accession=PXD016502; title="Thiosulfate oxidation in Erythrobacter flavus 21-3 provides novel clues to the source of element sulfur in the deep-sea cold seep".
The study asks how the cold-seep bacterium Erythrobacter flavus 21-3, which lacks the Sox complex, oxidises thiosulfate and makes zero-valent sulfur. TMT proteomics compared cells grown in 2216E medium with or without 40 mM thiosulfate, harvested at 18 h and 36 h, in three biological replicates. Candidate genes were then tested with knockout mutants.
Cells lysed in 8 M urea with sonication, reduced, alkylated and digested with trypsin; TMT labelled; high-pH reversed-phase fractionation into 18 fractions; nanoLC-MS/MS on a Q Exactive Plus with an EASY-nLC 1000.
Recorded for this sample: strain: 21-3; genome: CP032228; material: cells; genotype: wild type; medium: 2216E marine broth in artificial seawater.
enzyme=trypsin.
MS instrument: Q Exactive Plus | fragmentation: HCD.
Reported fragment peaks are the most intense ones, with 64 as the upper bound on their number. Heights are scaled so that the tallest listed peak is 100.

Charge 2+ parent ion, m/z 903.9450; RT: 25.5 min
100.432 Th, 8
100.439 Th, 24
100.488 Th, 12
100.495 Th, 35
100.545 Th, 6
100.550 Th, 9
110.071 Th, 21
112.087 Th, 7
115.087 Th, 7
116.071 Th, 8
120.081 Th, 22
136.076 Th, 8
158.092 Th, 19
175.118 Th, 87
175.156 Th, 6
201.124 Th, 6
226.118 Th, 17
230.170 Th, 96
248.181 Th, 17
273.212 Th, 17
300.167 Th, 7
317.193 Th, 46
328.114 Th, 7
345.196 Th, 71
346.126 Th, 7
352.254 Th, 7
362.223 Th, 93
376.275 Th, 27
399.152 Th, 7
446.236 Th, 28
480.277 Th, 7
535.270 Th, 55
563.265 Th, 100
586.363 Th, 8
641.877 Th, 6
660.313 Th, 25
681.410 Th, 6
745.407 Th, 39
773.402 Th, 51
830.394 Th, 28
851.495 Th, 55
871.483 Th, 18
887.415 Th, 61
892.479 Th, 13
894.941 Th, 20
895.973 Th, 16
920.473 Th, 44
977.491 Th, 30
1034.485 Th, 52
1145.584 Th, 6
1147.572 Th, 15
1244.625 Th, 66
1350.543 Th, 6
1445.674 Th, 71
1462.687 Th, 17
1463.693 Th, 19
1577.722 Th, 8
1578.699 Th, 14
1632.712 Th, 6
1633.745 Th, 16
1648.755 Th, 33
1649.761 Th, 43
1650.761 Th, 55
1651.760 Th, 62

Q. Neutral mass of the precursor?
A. By the relation M = (m/z − 1.00728) × 2, M is 1805.875 Da.

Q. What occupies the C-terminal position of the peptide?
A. Arginine (R).

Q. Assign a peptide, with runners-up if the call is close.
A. (+229.16)-DW(+31.99)PIFGPASEEAAR, probability 0.90

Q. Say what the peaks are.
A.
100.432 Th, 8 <none>
100.439 Th, 24 <none>
100.488 Th, 12 <none>
100.495 Th, 35 <none>
100.545 Th, 6 <none>
100.550 Th, 9 <none>
110.071 Th, 21 <none>
112.087 Th, 7 <Imm-R-NH3>
115.087 Th, 7 <none>
116.071 Th, 8 <none>
120.081 Th, 22 <Imm-F>
136.076 Th, 8 <none>
158.092 Th, 19 <y1-NH3>
175.118 Th, 87 <y1>
175.156 Th, 6 <none>
201.124 Th, 6 <none>
226.118 Th, 17 <internal-GPA>
230.170 Th, 96 <cleaved tag>
248.181 Th, 17 <none>
273.212 Th, 17 <none>
300.167 Th, 7 <y3-NH3>
317.193 Th, 46 <y3>
328.114 Th, 7 <internal-SEE-H2O>
345.196 Th, 71 <b1>
346.126 Th, 7 <internal-SEE>
352.254 Th, 7 <none>
362.223 Th, 93 <none>
376.275 Th, 27 <none>
399.152 Th, 7 <none>
446.236 Th, 28 <y4>
480.277 Th, 7 <none>
535.270 Th, 55 <a2>
563.265 Th, 100 <b2>
586.363 Th, 8 <none>
641.877 Th, 6 <none>
660.313 Th, 25 <b3>
681.410 Th, 6 <none>
745.407 Th, 39 <a4>
773.402 Th, 51 <b4>
830.394 Th, 28 <y8>
851.495 Th, 55 <none>
871.483 Th, 18 <none>
887.415 Th, 61 <y9>
892.479 Th, 13 <a5>
894.941 Th, 20 <parent-H2O++>
895.973 Th, 16 <none>
920.473 Th, 44 <b5>
977.491 Th, 30 <b6>
1034.485 Th, 52 <y10>
1145.584 Th, 6 <b8>
1147.572 Th, 15 <y11>
1244.625 Th, 66 <y12>
1350.543 Th, 6 <none>
1445.674 Th, 71 <y13-NH3>
1462.687 Th, 17 <y13>
1463.693 Th, 19 <y13 M+1>
1577.722 Th, 8 <none>
1578.699 Th, 14 <none>
1632.712 Th, 6 <none>
1633.745 Th, 16 <none>
1648.755 Th, 33 <none>
1649.761 Th, 43 <none>
1650.761 Th, 55 <none>
1651.760 Th, 62 <none>

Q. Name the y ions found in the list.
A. y1, y3, y4, y8, y9, y10, y11, y12 and y13.

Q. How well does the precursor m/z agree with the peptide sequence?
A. The deviation from the calculated m/z of 903.9466 is -1.8 ppm.

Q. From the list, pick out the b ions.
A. b1, b2, b3, b4, b5, b6 and b8.